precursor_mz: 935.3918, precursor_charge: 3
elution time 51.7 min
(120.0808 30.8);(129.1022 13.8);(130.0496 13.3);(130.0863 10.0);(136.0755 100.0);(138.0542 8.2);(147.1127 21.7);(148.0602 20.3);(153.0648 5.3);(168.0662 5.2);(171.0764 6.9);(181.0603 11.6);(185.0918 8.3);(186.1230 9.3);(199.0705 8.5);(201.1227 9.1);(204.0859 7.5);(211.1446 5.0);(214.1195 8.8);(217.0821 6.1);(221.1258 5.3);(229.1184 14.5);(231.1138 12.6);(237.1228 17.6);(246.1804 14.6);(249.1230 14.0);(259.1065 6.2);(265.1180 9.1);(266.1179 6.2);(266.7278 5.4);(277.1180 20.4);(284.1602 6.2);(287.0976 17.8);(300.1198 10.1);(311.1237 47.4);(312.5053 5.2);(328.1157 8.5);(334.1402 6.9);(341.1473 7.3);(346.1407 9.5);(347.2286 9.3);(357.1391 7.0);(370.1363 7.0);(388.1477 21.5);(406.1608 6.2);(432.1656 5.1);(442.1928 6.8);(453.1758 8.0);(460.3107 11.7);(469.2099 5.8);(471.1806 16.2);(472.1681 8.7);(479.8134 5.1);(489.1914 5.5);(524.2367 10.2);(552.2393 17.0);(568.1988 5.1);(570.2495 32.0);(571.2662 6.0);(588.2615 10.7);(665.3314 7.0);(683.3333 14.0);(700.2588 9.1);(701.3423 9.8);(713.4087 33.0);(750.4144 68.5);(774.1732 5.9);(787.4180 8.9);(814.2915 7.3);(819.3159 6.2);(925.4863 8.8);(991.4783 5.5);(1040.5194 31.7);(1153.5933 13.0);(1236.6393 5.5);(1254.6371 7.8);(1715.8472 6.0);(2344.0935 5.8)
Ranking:
* GGGDTTVIGGPSGDDGGNSAEVEFESTYE (confidence 90%)
Monoisotopic mass: 2803.1580 Da
Error: -1.6 ppm
Explained intensity: 36%
Backbone bonds with an ion: 7 of 28
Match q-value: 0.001
Measured neutral mass: 2803.154 Da
Interpreted peaks:
* 148.0602 = y1
* 311.1237 = y2
* 287.0976 = b4
* 388.1477 = b5
* 489.1914 = b6
* 588.2615 = b7
* 701.3423 = b8
* 130.0496 = y1-18
* 370.1363 = b5-18
* 471.1806 = b6-18
* 570.2495 = b7-18
* 683.3333 = b8-18
* 357.1391 = int PSGD
* 406.1608 = int EFE
* 472.1681 = int PSGDD
* 120.0808 = imm. F
* 136.0755 = imm. Y

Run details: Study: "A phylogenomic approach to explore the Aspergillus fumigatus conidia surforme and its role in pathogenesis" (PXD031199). The sample: material: conidial surface peptides (trypsin shaving); medium: potato dextrose agar. Protein digestion was performed with trypsin. Instrument used: Q Exactive HF.